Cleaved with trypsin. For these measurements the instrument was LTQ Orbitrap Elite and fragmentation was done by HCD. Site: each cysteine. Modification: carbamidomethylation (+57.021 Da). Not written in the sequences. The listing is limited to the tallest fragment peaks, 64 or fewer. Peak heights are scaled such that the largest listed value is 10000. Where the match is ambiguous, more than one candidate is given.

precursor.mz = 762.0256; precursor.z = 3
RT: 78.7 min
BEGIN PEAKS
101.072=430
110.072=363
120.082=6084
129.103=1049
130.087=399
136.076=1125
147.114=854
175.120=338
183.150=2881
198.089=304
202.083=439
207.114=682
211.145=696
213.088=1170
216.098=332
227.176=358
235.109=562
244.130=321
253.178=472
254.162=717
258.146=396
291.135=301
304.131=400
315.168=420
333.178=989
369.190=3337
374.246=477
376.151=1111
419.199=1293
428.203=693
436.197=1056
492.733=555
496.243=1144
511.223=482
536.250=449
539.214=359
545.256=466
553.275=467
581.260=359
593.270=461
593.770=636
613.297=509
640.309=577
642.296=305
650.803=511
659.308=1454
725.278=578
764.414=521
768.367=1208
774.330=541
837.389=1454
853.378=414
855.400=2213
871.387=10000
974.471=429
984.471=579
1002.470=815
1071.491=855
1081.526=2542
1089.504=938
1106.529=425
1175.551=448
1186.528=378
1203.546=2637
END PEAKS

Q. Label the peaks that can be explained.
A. 147.114 = y1 +K, 333.178 = y3 +GE, 496.243 = y4 +Y, 659.308 = y5 +Y, 774.330 = y6 +D, 871.387 = y7 +P, 436.197 = y7 2+, 984.471 = y8 +I, 1081.526 = y9 +P, 254.162 = b2 +RP, 369.190 = b3 +D, 553.275 = b5 +PS, 640.309 = b6 +S, 768.367 = b7 +Q, 855.400 = b8 +S, 428.203 = b8 2+, 1002.470 = b9 +F, 1089.504 = b10 +S, 545.256 = b10 2+, 1203.546 = b11 +N, 650.803 = b12 2+ +P, 129.103 = y1-H2O, 130.087 = y1-NH3, 258.146 = y2-H2O, 315.168 = y3-H2O, 853.378 = y7-H2O, 536.250 = b5-NH3, 837.389 = b8-H2O, 419.199 = b8-H2O 2+, 1071.491 = b10-H2O, 1186.528 = b11-NH3, 593.270 = b11-H2O 2+, 642.296 = b12-NH3 2+, 974.471 = a9, 1175.551 = a11, 183.150 = int(PI-CO), 198.089 = int(SQ-H2O), 202.083 = int(SN), 207.114 = int(SF-CO), 211.145 = int(PI), 213.088 = int(PD), 216.098 = int(SQ), 235.109 = int(SF), 376.151 = int(PDY), 539.214 = int(PDYY), 725.278 = int(PDYYGE), 101.072 = imm Q, 120.082 = imm F, 136.076 = imm Y, 593.770 = b11-H2O 2+ isotope

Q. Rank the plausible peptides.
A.
- RPDPSSQSFSNPIPDYYGEK | 0.99

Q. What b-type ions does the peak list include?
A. b2, b3, b5, b6, b7, b8, b9, b10, b11 and b12.

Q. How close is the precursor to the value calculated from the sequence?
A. The m/z should be 762.0221 in theory, so the error is +4.6 ppm.

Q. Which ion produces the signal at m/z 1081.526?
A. At m/z 1081.526 the ion is y9, which denotes the last 9 residues (PIPDYYGEK), charge 1+.

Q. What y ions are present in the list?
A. y1, y3, y4, y5, y6, y7, y8 and y9.